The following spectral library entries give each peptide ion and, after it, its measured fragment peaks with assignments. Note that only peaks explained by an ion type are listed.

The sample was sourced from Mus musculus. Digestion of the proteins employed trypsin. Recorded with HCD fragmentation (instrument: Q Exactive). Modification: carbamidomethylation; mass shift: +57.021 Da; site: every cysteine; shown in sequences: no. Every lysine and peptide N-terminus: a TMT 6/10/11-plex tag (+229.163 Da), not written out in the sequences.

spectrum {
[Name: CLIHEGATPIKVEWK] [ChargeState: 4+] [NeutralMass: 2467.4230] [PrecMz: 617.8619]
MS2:
102.0550: 3 Imm-E
110.0712: 100 Imm-H
159.0911: 2 Imm-W
187.0707: 2 int(EG)
230.1695: 26 intact tag
239.1131: 3 int(HE-CO)
249.0975: 3 int(HE-H2O)
258.1076: 1 int(EGA)
267.1079: 5 int(HE)
306.1184: 2 int(HEG-H2O)
324.1289: 2 int(HEG)
362.2047: 3 a1
376.2745: 12 y1
377.2164: 20 b4++
390.1995: 19 b1
441.7375: 13 b5++
470.2482: 23 b6++
475.2887: 7 a2
503.2833: 38 b2
505.7666: 6 b7++
547.2849: 5 b8-H2O++
562.3533: 12 y2
568.4004: 3 int(PIK)
574.3638: 7 y5++
588.3721: 7 a3
613.6097: 1 precursor-NH3++++
630.9055: 2 y6++
667.4681: 2 int(PIKV)
673.3844: 1 y3-H2O
679.4319: 32 y7++
691.3951: 9 y3
725.4304: 2 a4
729.9554: 6 y8++
753.4253: 4 b4
765.4747: 3 y9++
790.4635: 7 y4
793.9844: 11 y10++
796.5100: 3 int(PIKVE)
849.5008: 2 y11-H2O++
858.5057: 6 y11++
1147.7223: 1 y5
1357.8583: 2 y7
}
Certainty: firm, 99%

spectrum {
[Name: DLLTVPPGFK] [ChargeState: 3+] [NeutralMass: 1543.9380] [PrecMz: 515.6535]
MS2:
120.0808: 23 Imm-F
155.0813: 32 int(PG)
167.1178: 6 int(PP-CO)
195.1125: 9 int(PP)
230.1698: 56 intact tag
252.1336: 5 int(PPG)
339.2123: 87 y4++
345.1966: 55 b1
376.2752: 57 y1
387.7385: 52 y5++
430.2861: 22 a2
458.2804: 71 b2
523.3433: 32 y2
543.3695: 13 a3
571.3644: 71 b3
580.3647: 98 y3
644.4174: 12 a4
654.4012: 89 b4-H2O
672.4118: 74 b4
677.4174: 100 y4
743.4860: 7 a5
753.4696: 13 b5-H2O
771.4801: 11 b5
774.4712: 13 y5
}
Certainty: firm, 99%

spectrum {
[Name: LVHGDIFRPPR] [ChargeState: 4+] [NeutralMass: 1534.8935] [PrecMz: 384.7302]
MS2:
110.0715: 100 Imm-H
112.0871: 5 Imm-R-NH3
120.0808: 12 Imm-F
157.1082: 1 y1-H2O
158.0923: 2 y1-NH3
173.0552: 2 int(GD)
175.1188: 13 y1
185.1158: 1 y3++
195.0874: 3 int(HG)
230.1699: 19 intact tag
237.1343: 2 int(VH)
255.1447: 2 y2-NH3
272.1712: 5 y2
286.1392: 3 int(GDI)
290.1937: 4 b3++
304.1760: 1 int(FR)
310.1142: 3 int(HGD)
315.2588: 14 a1
318.7042: 2 b4++
328.1864: 1 y5-NH3++
336.7000: 3 y5++
343.2538: 44 b1
351.2144: 3 y3-H2O
352.1974: 5 y3-NH3
365.5328: 4 y9+++
369.2239: 17 y3
376.2180: 10 b5++
393.2419: 21 y6++
414.3273: 6 a2
417.2601: 2 int(IFR)
442.3220: 30 b2
450.7549: 2 y7++
479.2662: 23 y8++
508.2984: 6 y4-NH3
547.7950: 4 y9++
655.3665: 11 y5-NH3
768.4508: 1 y6-NH3
}
Certainty: firm, 99%

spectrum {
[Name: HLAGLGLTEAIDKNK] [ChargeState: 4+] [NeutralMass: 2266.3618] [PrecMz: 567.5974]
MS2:
102.0552: 5 Imm-E
143.1175: 28 int(GL-CO)
171.1123: 10 int(GL)
184.1178: 5 b1++
197.1281: 5 int(LT-H2O)
203.1021: 16 int(TE-CO)
215.1383: 5 int(LT)
228.1338: 6 int(GLG)
230.1696: 86 intact tag
231.0970: 24 int(TE)
240.6595: 17 b2++
254.1492: 8 int(GLT-H2O)
272.1598: 6 int(GLT)
276.1780: 17 b3++
302.1339: 12 int(TEA)
304.6886: 63 b4++
339.2332: 11 a1
361.2304: 15 b5++
367.2282: 100 b1
376.2747: 16 y1
380.7362: 5 b6-H2O++
389.7411: 62 b6++
424.2906: 77 y3++
452.3170: 8 a2
473.2911: 10 y2-NH3
480.3119: 39 b2
481.8041: 50 y4++
487.8015: 11 b8-H2O++
490.3174: 21 y2
538.3467: 46 y5++
551.3490: 35 b3
573.8645: 71 y6++
608.3701: 100 b4
629.3793: 14 y7-H2O++
638.3857: 42 y7++
688.9091: 60 y8++
693.4585: 20 a5
721.4538: 27 b5
745.4514: 6 y9++
764.9567: 4 y10-H2O++
773.9615: 15 y10++
778.4752: 70 b6
863.5662: 5 a7
891.5589: 9 b7
962.5997: 6 y4
992.6068: 7 b8
}
Certainty: firm, 99%